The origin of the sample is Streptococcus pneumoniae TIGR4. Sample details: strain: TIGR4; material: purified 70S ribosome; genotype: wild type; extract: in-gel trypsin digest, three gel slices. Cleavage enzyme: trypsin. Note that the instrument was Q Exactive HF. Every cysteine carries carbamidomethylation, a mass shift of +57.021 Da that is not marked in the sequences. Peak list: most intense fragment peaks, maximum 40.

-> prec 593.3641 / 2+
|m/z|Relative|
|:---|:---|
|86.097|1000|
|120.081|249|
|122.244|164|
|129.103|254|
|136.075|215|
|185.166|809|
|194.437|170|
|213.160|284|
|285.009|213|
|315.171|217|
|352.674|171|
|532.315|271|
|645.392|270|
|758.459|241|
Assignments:
| m/z | ion |
|---|---|
| 532.315 | y(5) |
| 645.392 | y(6) +I |
| 213.160 | b(2) +VL |
| 129.103 | y(1)-18 |
| 185.166 | a(2) |
| 86.097 | immonium L/I |
Shortlist: {"VLTNLISNAIK": "90%"}
Modifications: none | Calculated monoisotopic mass: 1184.7129 Da | Mass error: +0.7 ppm | Cleavages seen: 3 of 10 | Protein match: Sensor histidine protein kinase HK06 (hk06, Q8DN03) | Position in protein: 349-359 | Taxon: Streptococcus pneumoniae